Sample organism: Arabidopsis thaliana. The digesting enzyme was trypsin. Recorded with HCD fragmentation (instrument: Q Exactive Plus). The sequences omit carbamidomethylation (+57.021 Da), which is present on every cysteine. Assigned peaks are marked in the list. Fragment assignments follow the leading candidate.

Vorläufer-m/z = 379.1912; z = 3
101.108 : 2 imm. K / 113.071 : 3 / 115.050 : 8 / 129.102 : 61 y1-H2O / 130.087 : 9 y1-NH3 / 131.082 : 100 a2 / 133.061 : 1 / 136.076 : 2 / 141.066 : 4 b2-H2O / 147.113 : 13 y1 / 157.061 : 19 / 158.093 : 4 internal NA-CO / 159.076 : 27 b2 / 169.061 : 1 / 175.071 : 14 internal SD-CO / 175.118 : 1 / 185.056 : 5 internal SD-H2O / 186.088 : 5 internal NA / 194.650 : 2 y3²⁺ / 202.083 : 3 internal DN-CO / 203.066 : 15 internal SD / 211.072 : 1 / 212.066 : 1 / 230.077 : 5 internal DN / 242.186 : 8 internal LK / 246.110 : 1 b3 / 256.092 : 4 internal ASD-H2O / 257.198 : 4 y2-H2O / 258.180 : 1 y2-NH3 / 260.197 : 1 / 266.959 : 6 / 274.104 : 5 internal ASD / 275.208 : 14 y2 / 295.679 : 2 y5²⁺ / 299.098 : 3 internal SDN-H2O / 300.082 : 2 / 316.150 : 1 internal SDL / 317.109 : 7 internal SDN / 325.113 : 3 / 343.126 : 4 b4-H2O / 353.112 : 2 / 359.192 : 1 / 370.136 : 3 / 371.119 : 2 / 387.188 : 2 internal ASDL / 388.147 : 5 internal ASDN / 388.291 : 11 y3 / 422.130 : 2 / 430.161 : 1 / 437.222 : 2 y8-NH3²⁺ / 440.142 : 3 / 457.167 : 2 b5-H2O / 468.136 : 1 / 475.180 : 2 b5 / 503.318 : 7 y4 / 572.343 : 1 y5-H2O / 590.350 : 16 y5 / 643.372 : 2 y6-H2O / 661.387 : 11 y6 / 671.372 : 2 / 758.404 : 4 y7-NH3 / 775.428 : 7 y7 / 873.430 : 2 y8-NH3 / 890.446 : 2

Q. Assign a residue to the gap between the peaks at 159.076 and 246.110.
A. The step is 87.034; serine (S) has residue mass 87.032 and matches it.

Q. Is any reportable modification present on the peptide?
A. Nope.

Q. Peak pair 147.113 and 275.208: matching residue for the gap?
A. Difference 128.095, in line with lysine (K) (residue mass 128.095).

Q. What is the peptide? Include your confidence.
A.
* SASDNASDLKK	near certain